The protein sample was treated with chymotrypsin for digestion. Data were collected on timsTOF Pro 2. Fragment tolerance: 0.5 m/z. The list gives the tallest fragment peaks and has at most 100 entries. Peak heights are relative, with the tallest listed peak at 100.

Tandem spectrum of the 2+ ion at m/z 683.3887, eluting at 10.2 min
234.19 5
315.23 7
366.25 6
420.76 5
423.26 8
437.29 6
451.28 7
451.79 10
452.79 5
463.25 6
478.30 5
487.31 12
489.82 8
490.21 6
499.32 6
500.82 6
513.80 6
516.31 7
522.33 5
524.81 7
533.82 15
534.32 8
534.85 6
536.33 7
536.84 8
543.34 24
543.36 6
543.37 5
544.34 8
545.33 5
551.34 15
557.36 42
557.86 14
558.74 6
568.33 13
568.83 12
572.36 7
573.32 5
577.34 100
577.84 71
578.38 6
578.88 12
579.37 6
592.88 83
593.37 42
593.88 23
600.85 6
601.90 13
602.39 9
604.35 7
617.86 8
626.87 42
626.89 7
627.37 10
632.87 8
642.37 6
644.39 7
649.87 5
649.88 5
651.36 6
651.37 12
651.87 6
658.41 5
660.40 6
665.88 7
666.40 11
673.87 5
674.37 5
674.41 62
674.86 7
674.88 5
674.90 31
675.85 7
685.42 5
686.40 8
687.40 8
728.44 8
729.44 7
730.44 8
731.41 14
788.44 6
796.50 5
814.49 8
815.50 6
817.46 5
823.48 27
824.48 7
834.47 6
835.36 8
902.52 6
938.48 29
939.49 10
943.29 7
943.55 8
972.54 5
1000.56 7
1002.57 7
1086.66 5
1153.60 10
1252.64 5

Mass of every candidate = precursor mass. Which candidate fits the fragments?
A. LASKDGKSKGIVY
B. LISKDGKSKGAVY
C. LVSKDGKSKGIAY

Selected: C, LVSKDGKSKGIAY. Looking at matched b and y ions, we get 9 for A, 6 for B and 18 for C.

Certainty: very high
Peak assignments: 366.25: y3, 423.26: y4, 551.34: y5, 823.48: y8, 938.48: y9, 533.82: y10++, 1153.60: y11, 577.34: y11++, 1252.64: y12, 626.87: y12++, 543.34: b5, 728.44: b7, 943.55: b9, 1000.56: b10, 557.36: b11++, 592.88: b12++, 568.33: y11-H2O++, 674.41: precursor-H2O++, 824.48: y8 M+1, 939.49: y9 M+1